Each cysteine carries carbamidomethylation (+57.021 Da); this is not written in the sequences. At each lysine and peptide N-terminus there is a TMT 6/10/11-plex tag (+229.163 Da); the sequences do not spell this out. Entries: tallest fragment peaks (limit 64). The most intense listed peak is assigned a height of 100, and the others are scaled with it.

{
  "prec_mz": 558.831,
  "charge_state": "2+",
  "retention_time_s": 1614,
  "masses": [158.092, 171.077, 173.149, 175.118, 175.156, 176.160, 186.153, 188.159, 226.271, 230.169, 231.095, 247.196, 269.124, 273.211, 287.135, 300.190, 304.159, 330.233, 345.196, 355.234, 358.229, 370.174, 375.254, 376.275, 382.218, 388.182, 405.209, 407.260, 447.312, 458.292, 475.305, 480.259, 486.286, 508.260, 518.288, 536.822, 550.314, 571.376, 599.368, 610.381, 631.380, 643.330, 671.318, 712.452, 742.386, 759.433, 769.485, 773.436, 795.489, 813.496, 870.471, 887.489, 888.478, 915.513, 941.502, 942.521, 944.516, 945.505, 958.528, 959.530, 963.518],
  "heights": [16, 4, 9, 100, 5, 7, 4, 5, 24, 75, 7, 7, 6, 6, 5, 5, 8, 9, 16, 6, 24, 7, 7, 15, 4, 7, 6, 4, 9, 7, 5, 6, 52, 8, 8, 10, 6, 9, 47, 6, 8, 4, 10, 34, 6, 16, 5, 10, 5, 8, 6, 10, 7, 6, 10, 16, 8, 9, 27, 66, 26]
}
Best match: QQLLTER (confidence 0.99)
Modifications: only the fixed ones
Molecular formula: C45[13C]4H86N13[15N]O15
Calculated mass: 1115.6502 Da
Share of listed intensity explained: 54%
Bond coverage: 6 of 6
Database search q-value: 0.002
From protein: SWI/SNF complex subunit SMARCC1 (SMARCC1, Q92922)
Taxon: Homo sapiens
Precursor neutral mass: 1115.647 Da
Fragment annotation: y1 at 175.118 | cleaved tag at 230.169 | b2 at 486.286 | b3 at 599.368 | b4 at 712.452 | b1 at 358.229 | y6 at 759.433 | y1-NH3 at 158.092 | a1 at 330.233 | a3 at 571.376 | y2 at 304.159 | b5 at 813.496 | y5 at 631.380 | y4 at 518.288 | y3-NH3 at 388.182 | a2 at 458.292 | internal-TE at 231.095 | parent-NH3++ at 550.314 | y3 at 405.209 | internal-QLL at 355.234 | y2-NH3 at 287.135 | b5-H2O at 795.489

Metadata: The sample was obtained from Homo sapiens. Digestion of the proteins employed trypsin. Instrument and fragmentation method: Orbitrap Fusion, HCD.